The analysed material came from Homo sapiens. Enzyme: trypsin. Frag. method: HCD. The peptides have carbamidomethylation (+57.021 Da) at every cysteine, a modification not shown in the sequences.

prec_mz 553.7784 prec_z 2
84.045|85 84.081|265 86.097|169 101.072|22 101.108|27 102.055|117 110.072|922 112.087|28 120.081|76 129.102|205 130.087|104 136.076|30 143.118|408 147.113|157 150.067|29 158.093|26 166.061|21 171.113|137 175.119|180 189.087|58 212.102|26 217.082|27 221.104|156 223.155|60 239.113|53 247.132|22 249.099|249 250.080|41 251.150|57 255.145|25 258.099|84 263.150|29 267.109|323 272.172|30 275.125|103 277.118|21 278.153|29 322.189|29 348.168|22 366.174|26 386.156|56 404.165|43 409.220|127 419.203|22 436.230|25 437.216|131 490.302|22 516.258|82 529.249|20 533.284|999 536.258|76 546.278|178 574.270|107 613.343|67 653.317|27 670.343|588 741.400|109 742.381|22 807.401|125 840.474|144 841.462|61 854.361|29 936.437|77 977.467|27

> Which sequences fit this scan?
GIEHHPNFR
Confidence in the match: 99%

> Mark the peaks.
175.119 y1+
322.189 y2+
436.230 y3+
533.284 y4+
670.343 y5+
807.401 y6+
936.437 y7+
171.113 b2+
437.216 b4+
574.270 b5+
158.093 y1-NH3+
516.258 y4-NH3+
419.203 b4-H2O+
653.317 b6-H2O+
143.118 a2+
409.220 a4+
546.278 a5+
212.102 int PN
239.113 int EH-CO
247.132 int HH-CO
249.099 int EH-H2O
267.109 int EH
275.125 int HH
386.156 int EHH-H2O
404.165 int EHH
84.045 Imm-E-H2O
86.097 Imm-L/I
102.055 Imm-E
110.072 Imm-H
112.087 Imm-R-NH3
120.081 Imm-F

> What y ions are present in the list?
y1, y2, y3, y4, y5, y6 and y7.

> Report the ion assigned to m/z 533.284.
m/z 533.284 is due to y4+, that is, the last 4 residues (PNFR), charge 1+.

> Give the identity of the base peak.
m/z 533.284, ion y4+, the last 4 residues (PNFR), charge 1+.